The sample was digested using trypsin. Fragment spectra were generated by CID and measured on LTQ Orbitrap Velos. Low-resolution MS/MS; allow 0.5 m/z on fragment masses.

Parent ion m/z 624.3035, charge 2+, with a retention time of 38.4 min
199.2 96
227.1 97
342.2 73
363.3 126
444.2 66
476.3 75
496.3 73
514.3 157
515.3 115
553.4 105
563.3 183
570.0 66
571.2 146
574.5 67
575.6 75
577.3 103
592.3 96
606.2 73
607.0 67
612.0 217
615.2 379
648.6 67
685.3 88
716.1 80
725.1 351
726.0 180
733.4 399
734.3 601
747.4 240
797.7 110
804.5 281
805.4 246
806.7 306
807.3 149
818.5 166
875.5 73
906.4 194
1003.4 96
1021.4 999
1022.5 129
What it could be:
1. LIDTAYNYM[+15.9949]K (99%)
Modifications: oxidation on M9 | Chemical formula: C56H86N12O18S | Explained intensity: 46% | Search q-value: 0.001 | Neutral mass: 1246.592 Da | Residues whose order the peaks leave open: N7-K10
Explained peaks: 199.2 a2; 227.1 b2; 342.2 b3; 496.3 b5-H2O; 514.3 b5; 571.2 y4; 615.2 parent-H2O 2+; 734.3 y5; 805.4 y6; 906.4 y7; 1003.4 y8-H2O; 1021.4 y8; 1022.5 y8 isotope